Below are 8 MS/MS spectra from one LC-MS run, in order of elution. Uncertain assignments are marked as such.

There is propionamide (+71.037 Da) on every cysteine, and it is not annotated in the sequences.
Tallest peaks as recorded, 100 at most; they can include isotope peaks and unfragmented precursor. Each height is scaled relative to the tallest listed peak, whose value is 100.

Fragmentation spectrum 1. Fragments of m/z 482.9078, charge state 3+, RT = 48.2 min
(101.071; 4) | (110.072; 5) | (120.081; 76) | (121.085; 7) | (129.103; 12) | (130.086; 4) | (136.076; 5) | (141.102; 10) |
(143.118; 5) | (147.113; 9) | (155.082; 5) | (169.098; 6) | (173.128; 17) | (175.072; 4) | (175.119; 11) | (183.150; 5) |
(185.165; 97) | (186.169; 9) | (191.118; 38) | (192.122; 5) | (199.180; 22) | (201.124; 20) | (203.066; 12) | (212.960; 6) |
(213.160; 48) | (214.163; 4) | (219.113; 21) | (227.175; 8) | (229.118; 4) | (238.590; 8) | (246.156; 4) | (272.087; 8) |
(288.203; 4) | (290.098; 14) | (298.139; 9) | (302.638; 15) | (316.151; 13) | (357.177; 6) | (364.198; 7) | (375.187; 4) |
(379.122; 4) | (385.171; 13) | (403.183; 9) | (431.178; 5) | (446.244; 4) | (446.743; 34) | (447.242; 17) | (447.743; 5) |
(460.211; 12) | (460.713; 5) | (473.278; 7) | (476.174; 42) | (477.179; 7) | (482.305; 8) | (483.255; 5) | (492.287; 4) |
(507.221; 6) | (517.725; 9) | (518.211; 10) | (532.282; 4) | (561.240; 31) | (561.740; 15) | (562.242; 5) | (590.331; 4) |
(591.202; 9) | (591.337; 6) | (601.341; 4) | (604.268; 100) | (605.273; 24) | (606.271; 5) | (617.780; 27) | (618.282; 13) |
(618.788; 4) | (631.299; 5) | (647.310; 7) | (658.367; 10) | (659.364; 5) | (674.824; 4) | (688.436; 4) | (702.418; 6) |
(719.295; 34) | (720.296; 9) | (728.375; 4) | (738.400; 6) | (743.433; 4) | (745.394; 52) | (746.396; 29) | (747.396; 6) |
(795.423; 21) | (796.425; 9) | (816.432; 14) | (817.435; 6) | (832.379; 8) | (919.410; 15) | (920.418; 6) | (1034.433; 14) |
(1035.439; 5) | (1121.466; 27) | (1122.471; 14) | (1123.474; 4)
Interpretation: GKRPGGSSADEDLR picked at isotope +2
P(correct): 0.30
Next best: none
What each peak is: 169.098 = b2-NH3, 175.119 = y1, 288.203 = y2, 364.198 = b8 2+, 403.183 = y7 2+, 532.282 = y4, 647.310 = y5

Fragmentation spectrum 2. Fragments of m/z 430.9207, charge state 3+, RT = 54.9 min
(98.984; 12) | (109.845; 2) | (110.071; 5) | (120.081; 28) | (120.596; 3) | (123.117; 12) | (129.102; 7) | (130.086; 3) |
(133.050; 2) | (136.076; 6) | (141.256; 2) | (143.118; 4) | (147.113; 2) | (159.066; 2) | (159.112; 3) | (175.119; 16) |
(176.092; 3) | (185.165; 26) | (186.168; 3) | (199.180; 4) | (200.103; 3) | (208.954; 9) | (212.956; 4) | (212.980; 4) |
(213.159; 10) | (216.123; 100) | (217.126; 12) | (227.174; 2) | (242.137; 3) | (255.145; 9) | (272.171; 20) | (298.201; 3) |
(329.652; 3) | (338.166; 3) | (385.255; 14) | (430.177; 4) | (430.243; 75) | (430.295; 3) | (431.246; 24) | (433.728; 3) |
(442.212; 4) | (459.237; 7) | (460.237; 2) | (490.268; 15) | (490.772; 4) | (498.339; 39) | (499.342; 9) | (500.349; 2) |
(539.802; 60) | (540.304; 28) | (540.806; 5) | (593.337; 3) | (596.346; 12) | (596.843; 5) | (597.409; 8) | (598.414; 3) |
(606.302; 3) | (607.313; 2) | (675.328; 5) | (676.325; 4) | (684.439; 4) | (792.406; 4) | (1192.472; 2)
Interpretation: KMAQFSVLLPR picked at isotope +1
P(correct): 0.99
Next best: none
Matched intensity: 27%
What each peak is: 120.081 = imm F, 175.119 = y1, 255.145 = y2-NH3, 272.171 = y2, 338.166 = b6-H2O 2+, 385.255 = y3, 442.212 = b4-NH3, 459.237 = b4, 460.237 = b4 isotope, 498.339 = y4, 499.342 = y4 isotope, 500.349 = y4 2nd isotope, 597.409 = y5, 598.414 = y5 isotope, 606.302 = b5, 675.328 = b6-H2O, 684.439 = y6, 792.406 = b7

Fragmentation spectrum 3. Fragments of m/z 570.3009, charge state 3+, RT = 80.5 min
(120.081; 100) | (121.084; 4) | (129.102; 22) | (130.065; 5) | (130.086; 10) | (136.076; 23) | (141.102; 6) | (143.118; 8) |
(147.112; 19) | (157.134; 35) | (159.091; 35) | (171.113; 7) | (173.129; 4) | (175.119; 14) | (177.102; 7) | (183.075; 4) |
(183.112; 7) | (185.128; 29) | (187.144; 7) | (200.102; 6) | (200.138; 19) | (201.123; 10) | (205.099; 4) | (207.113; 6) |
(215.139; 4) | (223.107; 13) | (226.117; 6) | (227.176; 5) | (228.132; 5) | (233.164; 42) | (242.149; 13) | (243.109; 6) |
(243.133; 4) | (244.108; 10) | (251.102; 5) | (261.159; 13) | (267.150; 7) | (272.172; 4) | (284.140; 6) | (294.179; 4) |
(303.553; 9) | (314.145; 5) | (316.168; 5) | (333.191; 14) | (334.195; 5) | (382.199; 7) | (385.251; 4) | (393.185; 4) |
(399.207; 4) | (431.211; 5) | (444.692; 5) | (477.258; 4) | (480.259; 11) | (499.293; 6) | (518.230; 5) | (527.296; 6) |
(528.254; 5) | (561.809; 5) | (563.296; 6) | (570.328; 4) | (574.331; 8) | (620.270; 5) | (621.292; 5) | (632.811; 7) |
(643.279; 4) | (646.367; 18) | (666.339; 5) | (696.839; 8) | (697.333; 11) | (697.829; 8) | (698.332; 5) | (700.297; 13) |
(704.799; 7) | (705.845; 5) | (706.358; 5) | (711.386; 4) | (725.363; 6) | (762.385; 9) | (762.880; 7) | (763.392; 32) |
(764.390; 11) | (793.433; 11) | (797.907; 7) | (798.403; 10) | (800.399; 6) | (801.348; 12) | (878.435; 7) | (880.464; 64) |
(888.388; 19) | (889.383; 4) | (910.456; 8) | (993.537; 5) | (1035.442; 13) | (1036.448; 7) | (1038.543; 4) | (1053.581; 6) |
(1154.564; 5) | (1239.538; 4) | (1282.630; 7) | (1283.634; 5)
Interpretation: LALQEDKFPWFWK picked at isotope +1
P(correct): 0.99
Next best: none
Matched intensity: 42%
What each peak is: 120.081 = imm F, 121.084 = imm F isotope, 129.102 = y1-H2O, 130.086 = y1-NH3, 147.112 = y1, 157.134 = a2, 159.091 = imm W, 185.128 = b2, 316.168 = y2-NH3, 333.191 = y2, 334.195 = y2 isotope, 382.199 = y5 2+, 480.259 = y3, 632.811 = y9-H2O 2+, 666.339 = y4, 696.839 = y10-H2O 2+, 697.333 = y10-NH3 2+, 697.829 = y10-NH3 2+ isotope, 698.332 = y10-NH3 2+ 2nd isotope, 705.845 = y10 2+, 762.385 = y11 2+, 762.880 = y11 2+ isotope, 763.392 = y5, 764.390 = y5 isotope, 797.907 = y12 2+, 798.403 = y12 2+ isotope, 910.456 = y6, 1038.543 = y7, 1282.630 = y9, 1283.634 = y9 isotope

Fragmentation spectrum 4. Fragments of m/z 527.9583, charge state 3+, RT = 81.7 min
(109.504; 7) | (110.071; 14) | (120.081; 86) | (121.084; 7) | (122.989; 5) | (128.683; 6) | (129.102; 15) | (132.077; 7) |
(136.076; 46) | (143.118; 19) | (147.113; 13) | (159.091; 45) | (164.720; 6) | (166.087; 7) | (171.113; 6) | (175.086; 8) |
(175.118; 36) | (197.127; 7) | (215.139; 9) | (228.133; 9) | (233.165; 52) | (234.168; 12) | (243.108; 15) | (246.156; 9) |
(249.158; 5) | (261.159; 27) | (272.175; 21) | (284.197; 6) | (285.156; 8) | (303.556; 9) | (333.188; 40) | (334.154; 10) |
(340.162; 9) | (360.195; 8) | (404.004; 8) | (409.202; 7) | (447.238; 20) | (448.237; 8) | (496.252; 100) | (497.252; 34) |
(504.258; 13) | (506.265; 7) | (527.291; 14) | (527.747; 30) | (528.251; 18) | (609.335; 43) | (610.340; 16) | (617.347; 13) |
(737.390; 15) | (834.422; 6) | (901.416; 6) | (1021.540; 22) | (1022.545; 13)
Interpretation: IFWIGLNQLYSAR picked at isotope +1
P(correct): 0.99
Next best: none
Matched intensity: 75%
What each peak is: 120.081 = imm F, 121.084 = imm F isotope, 136.076 = imm Y, 143.118 = int. IG-CO, 159.091 = imm W, 171.113 = int. IG, 175.118 = y1, 228.133 = int. LN, 233.165 = a2, 234.168 = a2 isotope, 243.108 = int. NQ, 246.156 = y2, 261.159 = b2, 284.197 = int. IGL, 285.156 = int. GLN, 333.188 = y3, 334.154 = int. FW, 360.195 = y6-H2O 2+, 447.238 = b3, 448.237 = b3 isotope, 496.252 = y4, 497.252 = y4 isotope, 504.258 = int. FWIG, 609.335 = y5, 610.340 = y5 isotope, 617.347 = b5, 737.390 = y6, 1021.540 = y9, 1022.545 = y9 isotope

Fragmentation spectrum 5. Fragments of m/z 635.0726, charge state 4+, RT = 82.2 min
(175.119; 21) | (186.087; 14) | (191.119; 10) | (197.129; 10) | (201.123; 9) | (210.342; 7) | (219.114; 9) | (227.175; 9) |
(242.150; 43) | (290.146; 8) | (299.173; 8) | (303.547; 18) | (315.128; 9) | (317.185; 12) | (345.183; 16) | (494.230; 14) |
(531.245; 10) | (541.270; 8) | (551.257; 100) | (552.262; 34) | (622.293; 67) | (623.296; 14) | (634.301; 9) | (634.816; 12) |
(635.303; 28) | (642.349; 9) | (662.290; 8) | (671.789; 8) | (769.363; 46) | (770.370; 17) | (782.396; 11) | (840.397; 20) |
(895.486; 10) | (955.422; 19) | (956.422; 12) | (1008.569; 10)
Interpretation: GAILGTEASIILGQEQDAFAGGFDR picked at isotope +1
P(correct): 0.90
Next best: none
Matched intensity: 78%
What each peak is: 175.119 = y1, 186.087 = int. GQ, 201.123 = int. SI, 219.114 = y3 2+, 227.175 = int. IL, 242.150 = b3, 290.146 = y2, 299.173 = int. LGQ, 315.128 = int. GQE, 494.230 = y4, 551.257 = y5, 552.262 = y5 isotope, 622.293 = y6, 623.296 = y6 isotope, 642.349 = b7, 662.290 = y12-NH3 2+, 769.363 = y7, 770.370 = y7 isotope, 782.396 = b9-H2O, 840.397 = y8, 895.486 = b10-H2O, 955.422 = y9, 956.422 = y9 isotope, 1008.569 = b11-H2O

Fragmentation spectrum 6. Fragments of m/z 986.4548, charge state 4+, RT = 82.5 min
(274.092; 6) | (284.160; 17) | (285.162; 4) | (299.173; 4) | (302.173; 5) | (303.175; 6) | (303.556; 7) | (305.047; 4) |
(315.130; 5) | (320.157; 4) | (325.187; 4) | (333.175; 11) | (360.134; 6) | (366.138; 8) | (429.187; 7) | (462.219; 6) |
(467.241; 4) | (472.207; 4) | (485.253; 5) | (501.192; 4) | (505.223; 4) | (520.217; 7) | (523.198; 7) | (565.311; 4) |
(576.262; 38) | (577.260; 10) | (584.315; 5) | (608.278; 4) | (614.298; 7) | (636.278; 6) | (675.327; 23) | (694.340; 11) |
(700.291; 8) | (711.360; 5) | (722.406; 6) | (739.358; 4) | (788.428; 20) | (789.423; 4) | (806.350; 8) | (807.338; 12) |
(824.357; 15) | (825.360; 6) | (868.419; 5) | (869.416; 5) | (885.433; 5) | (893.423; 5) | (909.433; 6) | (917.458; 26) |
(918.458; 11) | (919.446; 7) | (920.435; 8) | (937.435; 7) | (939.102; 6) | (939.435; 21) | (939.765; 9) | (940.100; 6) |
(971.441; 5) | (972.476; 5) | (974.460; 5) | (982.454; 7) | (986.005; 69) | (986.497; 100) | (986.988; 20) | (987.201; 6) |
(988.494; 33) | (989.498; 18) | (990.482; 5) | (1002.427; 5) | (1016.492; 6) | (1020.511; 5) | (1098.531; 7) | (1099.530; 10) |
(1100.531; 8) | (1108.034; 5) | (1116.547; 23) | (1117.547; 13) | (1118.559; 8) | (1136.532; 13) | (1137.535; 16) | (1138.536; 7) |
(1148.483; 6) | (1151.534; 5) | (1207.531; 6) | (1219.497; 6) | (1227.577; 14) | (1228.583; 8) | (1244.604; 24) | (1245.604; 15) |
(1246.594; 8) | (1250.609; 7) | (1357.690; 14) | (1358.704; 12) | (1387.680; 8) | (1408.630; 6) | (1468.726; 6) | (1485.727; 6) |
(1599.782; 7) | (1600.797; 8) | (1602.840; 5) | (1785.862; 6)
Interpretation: STIYCNAIAQGGQEEWDFAWNQLQQAELVNEADK picked at isotope +2
P(correct): 0.65
Next best: STIYCNAIAQGGQ(deam)EEWDFAWNQLQQAELVNEADK picked at isotope +1 - 0.20; STIYCNAIAQ(deam)GGQEEWDFAWNQLQQAELVNEADK picked at isotope +1 - 0.05
The 1 Da shift has two readings: isotope or deamidation.
What each peak is (top candidate): 284.160 = b3-H2O, 285.162 = b3-H2O isotope, 299.173 = int. NAI, 302.173 = b3, 315.130 = int. GQE, 333.175 = y3, 360.134 = int. CNA, 429.187 = int. WNQ, 462.219 = y4, 520.217 = int. WDFA, 523.198 = int. YCNA, 576.262 = y5, 577.260 = y5 isotope, 614.298 = y11-NH3 2+, 675.327 = y6, 788.428 = y7, 806.350 = b7-H2O, 807.338 = b7-NH3, 824.357 = b7, 825.360 = b7 isotope, 893.423 = y15 2+, 917.458 = y8, 918.458 = y8 isotope, 919.446 = b8-H2O, 920.435 = b8-NH3, 937.435 = b8, 988.494 = y9, 989.498 = y9 isotope, 990.482 = b9-H2O, 1098.531 = y10-H2O, 1099.530 = y10-NH3, 1100.531 = y10-NH3 isotope, 1116.547 = y10, 1117.547 = y10 isotope, 1118.559 = y10 2nd isotope, 1136.532 = b10, 1137.535 = b10 isotope, 1138.536 = b10 2nd isotope, 1227.577 = y11-NH3, 1228.583 = y11-NH3 isotope, 1244.604 = y11, 1245.604 = y11 isotope, 1357.690 = y12, 1358.704 = y12 isotope, 1468.726 = y13-NH3, 1485.727 = y13, 1599.782 = y14, 1600.797 = y14 isotope, 1785.862 = y15

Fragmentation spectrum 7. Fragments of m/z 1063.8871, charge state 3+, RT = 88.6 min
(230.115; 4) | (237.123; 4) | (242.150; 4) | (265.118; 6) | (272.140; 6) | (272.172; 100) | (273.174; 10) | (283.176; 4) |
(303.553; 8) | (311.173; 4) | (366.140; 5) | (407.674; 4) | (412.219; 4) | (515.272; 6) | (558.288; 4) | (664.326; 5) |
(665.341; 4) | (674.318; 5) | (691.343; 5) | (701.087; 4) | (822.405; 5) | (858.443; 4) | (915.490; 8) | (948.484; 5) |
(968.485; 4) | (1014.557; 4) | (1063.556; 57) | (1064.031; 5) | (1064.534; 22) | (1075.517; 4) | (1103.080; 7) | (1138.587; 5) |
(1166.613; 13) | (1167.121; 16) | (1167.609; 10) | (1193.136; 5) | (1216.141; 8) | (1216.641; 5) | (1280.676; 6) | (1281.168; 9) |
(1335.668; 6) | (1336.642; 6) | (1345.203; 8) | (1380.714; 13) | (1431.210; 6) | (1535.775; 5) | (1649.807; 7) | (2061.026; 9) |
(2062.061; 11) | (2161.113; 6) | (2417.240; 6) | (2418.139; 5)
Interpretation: AGSLTAQ(deam)EVGAALVSLLAEAEAEAARPGAPDPR
P(correct): 0.85
Next best: none
Matched intensity: 45%
What each peak is: 272.172 = y2, 273.174 = y2 isotope, 311.173 = b4-H2O, 412.219 = b5-H2O, 691.343 = y7-H2O, 968.485 = b11-H2O, 1166.613 = y24 2+, 1167.121 = y24 2+ isotope, 1216.141 = y25 2+, 1216.641 = y25 2+ isotope, 1280.676 = y26 2+, 1281.168 = y26 2+ isotope, 1336.642 = y13, 1345.203 = y27 2+, 1380.714 = y28 2+, 1431.210 = y29 2+

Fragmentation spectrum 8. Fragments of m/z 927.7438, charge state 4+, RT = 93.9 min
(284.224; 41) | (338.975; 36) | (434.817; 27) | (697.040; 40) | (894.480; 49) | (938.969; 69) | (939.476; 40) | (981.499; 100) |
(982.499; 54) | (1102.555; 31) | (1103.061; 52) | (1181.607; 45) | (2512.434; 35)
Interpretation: HVGDLGNVTADKN(deam)GVAIVDIVDPLISLSGEYSIIGR
P(correct): 0.50
Next best: HVGDLGN(deam)VTADKNGVAIVDIVDPLISLSGEYSIIGR - 0.05
Positional isomers that this scan does not fully resolve.
What each peak is (top candidate): 697.040 = b21 3+, 894.480 = y8, 938.969 = b19 2+, 939.476 = b19 2+ isotope, 981.499 = y9, 982.499 = y9 isotope, 1102.555 = b22 2+, 1103.061 = b22 2+ isotope, 1181.607 = y11

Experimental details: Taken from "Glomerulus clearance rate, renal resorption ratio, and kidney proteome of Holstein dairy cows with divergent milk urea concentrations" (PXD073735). The biological material was derived from Bos taurus. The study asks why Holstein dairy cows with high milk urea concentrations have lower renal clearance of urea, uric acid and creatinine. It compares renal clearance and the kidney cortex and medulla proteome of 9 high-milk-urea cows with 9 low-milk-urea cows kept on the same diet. Conditions of this sample: strain: German Holstein; material: kidney cortex and medulla; medium: total mixed ration, 15% crude protein. Peptides were produced with trypsin as the protease. Instrument of acquisition: Q Exactive HF.